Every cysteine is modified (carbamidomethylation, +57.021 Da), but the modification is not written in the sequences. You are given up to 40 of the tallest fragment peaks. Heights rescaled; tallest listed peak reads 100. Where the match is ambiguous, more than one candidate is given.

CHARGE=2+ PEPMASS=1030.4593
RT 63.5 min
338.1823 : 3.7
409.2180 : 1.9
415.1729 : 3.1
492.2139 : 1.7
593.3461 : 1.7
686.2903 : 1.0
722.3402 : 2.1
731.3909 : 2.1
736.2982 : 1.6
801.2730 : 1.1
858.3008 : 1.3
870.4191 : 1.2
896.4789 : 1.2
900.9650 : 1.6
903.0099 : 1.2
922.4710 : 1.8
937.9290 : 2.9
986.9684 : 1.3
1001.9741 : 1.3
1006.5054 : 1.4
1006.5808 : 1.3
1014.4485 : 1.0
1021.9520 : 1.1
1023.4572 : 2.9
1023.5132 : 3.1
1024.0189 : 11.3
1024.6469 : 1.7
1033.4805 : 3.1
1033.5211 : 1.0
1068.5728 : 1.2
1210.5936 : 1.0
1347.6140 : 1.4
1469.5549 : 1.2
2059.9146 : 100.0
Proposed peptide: GMGNFTNMGGSHEFAIAYR, 60%
Assigned peaks: 338.1823 y2; 409.2180 y3; 593.3461 y5; 1006.5054 y8; 1021.9520 precursor-NH3(2+); 2059.9146 precursor

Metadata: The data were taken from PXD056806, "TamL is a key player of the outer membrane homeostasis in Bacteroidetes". Biological source: Flavobacterium johnsoniae. Protease: trypsin. Analysis was carried out on timsTOF Pro.